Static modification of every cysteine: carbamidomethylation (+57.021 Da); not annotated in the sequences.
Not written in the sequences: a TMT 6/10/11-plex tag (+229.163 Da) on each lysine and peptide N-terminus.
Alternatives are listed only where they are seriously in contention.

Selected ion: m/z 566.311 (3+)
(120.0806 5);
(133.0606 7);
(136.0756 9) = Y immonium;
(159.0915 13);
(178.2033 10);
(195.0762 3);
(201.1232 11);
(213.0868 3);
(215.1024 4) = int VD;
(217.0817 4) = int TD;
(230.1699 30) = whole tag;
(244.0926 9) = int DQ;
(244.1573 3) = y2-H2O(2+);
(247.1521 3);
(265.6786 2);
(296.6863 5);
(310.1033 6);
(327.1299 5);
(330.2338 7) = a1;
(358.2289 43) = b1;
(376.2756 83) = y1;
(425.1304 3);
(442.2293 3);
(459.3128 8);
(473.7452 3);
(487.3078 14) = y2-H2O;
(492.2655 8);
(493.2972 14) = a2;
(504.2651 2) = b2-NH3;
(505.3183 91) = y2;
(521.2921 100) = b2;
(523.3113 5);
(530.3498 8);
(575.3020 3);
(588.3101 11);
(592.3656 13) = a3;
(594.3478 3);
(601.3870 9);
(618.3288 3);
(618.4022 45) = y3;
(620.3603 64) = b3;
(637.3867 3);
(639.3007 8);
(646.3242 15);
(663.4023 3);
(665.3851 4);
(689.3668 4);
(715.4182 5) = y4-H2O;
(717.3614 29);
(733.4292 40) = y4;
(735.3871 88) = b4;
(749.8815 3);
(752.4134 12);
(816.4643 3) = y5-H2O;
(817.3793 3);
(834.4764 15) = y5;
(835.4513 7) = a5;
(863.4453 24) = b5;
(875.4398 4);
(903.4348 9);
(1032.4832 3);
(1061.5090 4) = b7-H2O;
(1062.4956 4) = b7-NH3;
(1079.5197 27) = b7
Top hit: QYVDQTDLEK
Match confidence: 99%
Not ruled out: none in contention
Formula: C69[13C]8H123N15[15N]2O25
Monoisotopic mass: 1695.9085 Da
Bonds covered: 9 of 9
Source protein: Hydroxymethylglutaryl-CoA synthase, mitochondrial (Hmgcs2, P54869)
Species: Mus musculus
Order not shown by the fragments: none

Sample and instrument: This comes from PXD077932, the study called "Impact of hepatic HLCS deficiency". organism=Mus musculus. Sample details: run type: fraction series; material: liver; genotype: Hlcs floxed; time: 24 h fasted; tmt mix: eGFP-injected control and iCre-injected Hlcs liver knockout; fraction: 18. Peptides were generated by digestion with trypsin. Recorded with HCD fragmentation (instrument: Orbitrap Fusion Lumos).